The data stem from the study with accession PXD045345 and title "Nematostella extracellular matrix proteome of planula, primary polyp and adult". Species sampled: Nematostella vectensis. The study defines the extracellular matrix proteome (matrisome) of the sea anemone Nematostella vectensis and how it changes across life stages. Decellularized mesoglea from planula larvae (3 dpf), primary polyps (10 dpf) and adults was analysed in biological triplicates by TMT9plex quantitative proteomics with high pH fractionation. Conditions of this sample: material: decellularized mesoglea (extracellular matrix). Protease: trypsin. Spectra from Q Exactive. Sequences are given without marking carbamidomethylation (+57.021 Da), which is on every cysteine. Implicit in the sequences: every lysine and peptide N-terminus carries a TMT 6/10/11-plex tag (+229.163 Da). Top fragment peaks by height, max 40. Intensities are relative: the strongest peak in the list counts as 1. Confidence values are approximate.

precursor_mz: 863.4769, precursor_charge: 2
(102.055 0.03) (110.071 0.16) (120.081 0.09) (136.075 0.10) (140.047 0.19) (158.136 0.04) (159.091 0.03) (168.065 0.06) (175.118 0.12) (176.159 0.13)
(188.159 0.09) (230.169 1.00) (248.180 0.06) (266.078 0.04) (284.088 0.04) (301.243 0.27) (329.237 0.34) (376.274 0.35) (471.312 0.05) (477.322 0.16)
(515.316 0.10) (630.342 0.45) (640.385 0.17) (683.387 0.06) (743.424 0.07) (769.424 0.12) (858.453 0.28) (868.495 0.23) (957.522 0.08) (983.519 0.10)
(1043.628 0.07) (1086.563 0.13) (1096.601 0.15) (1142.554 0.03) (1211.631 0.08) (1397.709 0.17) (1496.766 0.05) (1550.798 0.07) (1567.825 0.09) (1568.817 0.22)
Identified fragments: 376.274 y1, 477.322 y2, 640.385 y3, 769.424 y4, 868.495 y5, 983.519 y6, 1096.601 y7, 1211.631 y8, 1397.709 y9, 329.237 b1, 515.316 b2, 630.342 b3, 743.424 b4, 858.453 b5, 957.522 b6, 1086.563 b7, 301.243 a1, 102.055 imm E, 136.075 imm Y, 159.091 imm W, 230.169 intact tag
Matches:
1) VWDIDVEYTK, probability 0.99
Modifications: only the fixed ones
Chemical formula: C75[13C]8H126N14[15N]2O23
Calculated monoisotopic mass: 1724.9391 Da
Intensity explained: 73%
Bond coverage: 9 of 9
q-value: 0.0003
Protein: Transducin beta-like protein 2 (NEMVEDRAFT_v1g163150, A7RVB3)
Location: 304-313
Species: Nematostella vectensis